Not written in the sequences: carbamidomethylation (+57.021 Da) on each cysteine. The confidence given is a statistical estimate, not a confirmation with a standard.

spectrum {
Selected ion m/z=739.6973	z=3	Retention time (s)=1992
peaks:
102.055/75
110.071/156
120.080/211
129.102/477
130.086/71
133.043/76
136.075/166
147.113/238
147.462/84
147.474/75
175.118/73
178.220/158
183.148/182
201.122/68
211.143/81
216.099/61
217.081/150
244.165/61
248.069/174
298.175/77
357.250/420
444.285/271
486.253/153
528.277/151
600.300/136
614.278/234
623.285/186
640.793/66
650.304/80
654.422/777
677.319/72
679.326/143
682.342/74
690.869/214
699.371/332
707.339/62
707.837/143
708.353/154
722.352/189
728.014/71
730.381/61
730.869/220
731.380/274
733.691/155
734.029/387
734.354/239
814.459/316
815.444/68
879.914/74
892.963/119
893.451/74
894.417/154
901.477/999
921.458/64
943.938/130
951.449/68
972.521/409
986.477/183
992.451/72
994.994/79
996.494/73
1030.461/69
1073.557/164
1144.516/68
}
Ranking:
1) DEKLNVSDENTASCPLSPIK (prob. 99%)
Modifications: only the fixed ones
Precursor mass error: +3.2 ppm
Intensity explained: 67%
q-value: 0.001
Termini: one end was not made by the enzyme
Order not shown by the fragments: D1-L4, S7-E9, P15-L16, P18-I19
Identified fragments: Imm-E (102.055) | y(1)-H2O (129.102) | y(1)-NH3 (130.086) | Imm-C(cam) (133.043) | y(1) (147.113) | int(PL-CO) (183.148) | int(LS) (201.122) | int(PL) (211.143) | int(NT) (216.099) | a(2) (217.081) | int(SC) (248.069) | int(PLS) (298.175) | y(3) (357.250) | y(4) (444.285) | b(4) (486.253) | y(10)-H2O++ (528.277) | b(5) (600.300) | b(11)-H2O++ (614.278) | b(11)++ (623.285) | y(6) (654.422) | b(6)-NH3 (682.342) | b(6) (699.371) | y(13)-H2O++ (707.339) | y(13)-NH3++ (707.837) | parent-H2O+++ (733.691) | parent-NH3+++ (734.029) | parent-NH3+++ 13C (734.354) | y(7) (814.459) | y(8) (901.477) | y(9) (972.521) | b(9) (1030.461) | y(10) (1073.557) | b(10) (1144.516)

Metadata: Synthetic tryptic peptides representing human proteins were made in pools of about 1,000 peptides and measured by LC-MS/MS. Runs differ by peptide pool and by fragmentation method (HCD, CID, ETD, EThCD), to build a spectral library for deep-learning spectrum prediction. Sample conditions: run type: standard; material: synthetic tryptic peptide pool. Run on Orbitrap Fusion ETD, fragmented with HCD. The peptides are synthetic standards.